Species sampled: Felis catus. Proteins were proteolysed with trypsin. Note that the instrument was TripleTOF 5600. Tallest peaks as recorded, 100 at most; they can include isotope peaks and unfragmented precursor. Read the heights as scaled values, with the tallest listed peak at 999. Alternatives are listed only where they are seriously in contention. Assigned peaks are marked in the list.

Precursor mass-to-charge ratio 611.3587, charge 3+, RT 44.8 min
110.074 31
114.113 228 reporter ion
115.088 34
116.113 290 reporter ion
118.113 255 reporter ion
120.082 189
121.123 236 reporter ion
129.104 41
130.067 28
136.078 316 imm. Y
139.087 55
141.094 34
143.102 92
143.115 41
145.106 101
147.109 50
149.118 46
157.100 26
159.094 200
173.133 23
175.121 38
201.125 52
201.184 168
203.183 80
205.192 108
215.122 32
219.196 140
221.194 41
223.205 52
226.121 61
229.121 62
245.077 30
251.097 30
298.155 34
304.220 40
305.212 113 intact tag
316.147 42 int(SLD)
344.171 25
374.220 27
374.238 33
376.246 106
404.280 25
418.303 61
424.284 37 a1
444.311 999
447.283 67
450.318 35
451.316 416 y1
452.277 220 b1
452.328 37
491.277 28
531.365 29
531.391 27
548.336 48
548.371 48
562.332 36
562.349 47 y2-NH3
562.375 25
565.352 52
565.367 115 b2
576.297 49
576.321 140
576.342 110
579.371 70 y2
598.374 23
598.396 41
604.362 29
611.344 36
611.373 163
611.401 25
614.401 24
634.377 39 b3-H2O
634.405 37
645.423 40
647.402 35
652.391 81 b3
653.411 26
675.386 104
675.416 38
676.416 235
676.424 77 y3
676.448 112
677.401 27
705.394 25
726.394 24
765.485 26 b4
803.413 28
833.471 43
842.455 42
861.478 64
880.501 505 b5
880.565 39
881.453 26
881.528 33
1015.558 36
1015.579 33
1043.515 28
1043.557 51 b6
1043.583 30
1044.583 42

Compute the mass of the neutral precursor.
Using (m/z − 1.00728) × 3, the mass is 1831.054 Da.

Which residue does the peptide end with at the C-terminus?
It is lysine (K).

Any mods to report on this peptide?
The answer is yes: an iTRAQ 8-plex tag on the N-terminus and an iTRAQ 8-plex tag on K10.

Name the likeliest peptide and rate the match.
[iTRAQ8plex]-FLSLDYIPQK[iTRAQ8plex] (99%)